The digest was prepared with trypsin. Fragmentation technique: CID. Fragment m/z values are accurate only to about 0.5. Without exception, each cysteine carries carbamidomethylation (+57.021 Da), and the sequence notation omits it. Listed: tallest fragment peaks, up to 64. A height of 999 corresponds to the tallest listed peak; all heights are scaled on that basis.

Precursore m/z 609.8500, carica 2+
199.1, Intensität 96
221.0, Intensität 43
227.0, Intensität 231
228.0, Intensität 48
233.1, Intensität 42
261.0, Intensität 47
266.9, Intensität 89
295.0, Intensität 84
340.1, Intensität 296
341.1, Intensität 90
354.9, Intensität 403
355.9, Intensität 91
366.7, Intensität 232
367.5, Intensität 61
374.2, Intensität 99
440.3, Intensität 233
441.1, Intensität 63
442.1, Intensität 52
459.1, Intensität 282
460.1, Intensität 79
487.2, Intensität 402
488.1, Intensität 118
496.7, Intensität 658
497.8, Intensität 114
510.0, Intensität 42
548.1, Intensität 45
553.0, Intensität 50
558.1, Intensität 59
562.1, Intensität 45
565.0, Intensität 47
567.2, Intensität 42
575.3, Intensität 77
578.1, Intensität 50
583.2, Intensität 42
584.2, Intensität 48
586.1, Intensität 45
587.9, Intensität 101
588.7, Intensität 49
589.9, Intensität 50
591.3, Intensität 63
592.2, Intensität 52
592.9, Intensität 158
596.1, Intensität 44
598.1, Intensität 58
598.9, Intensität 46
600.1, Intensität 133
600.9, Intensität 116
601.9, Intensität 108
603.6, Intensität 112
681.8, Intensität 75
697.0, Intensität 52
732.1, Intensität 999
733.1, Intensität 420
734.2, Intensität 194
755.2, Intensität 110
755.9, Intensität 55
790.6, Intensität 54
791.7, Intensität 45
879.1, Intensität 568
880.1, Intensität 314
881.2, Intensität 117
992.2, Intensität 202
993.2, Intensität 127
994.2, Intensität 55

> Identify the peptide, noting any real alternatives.
LLLFPIM[Oxidation]EAR, 0.98

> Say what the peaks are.
y6: 732.1
y8++: 496.7
y7: 879.1
y6 13C: 733.1
b4: 487.2
y7 13C: 880.1
b3: 340.1
a4: 459.1
y7++: 440.3
y6++: 366.7
b2: 227.0
y8: 992.2
y8 13C: 993.2
b4 13C: 488.1
a2: 199.1
b5: 584.2

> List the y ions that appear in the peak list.
y6, y7 and y8.